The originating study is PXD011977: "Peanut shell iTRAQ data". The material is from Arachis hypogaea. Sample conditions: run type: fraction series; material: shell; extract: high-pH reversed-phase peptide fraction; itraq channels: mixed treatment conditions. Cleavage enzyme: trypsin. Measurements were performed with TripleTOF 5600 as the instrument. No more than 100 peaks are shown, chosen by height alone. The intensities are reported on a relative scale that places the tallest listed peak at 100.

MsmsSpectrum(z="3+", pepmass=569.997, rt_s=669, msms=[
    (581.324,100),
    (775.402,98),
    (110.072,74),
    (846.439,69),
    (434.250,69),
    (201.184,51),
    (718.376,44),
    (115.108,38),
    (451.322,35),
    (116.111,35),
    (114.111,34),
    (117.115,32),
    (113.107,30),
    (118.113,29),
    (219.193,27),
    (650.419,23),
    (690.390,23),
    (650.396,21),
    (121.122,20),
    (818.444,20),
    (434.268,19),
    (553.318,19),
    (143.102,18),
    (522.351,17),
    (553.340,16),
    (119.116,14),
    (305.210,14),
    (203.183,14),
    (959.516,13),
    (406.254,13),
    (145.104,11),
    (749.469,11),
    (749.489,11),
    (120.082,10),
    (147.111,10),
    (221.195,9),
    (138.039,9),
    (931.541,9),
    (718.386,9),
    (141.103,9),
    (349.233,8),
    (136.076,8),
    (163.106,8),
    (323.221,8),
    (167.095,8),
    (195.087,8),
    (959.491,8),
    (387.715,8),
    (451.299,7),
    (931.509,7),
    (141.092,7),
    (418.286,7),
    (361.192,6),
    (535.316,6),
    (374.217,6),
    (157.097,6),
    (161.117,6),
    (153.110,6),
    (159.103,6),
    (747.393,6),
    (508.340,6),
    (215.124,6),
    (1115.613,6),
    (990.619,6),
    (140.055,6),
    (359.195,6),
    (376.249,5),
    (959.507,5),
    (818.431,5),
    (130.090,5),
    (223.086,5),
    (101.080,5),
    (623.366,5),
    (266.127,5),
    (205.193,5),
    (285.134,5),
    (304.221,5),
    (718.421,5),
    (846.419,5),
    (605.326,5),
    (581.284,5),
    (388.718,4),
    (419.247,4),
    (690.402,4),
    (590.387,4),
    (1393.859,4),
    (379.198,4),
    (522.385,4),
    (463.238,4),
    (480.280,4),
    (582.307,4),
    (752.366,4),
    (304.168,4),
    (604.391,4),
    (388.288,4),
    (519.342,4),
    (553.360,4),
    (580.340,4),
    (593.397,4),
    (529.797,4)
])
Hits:
* [iTRAQ8plex]-EFHGALVGAAK[iTRAQ8plex] [0.99]
Chemical formula: C64[13C]14H126N20[15N]2O20 | Residues whose order the peaks leave open: none
Interpreted peaks: imm. H (110.072) | reporter (113.107) | reporter (114.111) | reporter (115.108) | reporter (116.111) | reporter (117.115) | reporter (118.113) | reporter (119.116) | reporter (121.122) | internal VG (157.097) | internal HG (195.087) | internal FH (285.134) | whole tag (305.210) | b4-H2O++ (379.198) | a1+ (406.254) | b1+ (434.250) | y1+ (451.322) | y2+ (522.351) | b7++ (529.797) | a2+ (553.340) | b2+ (581.324) | y3+ (593.397) | y4+ (650.419) | a3+ (690.390) | b3+ (718.386) | y5+ (749.489) | b4+ (775.402) | a5+ (818.444) | b5+ (846.439) | b6+ (959.516) | y8+ (990.619) | b8+ (1115.613)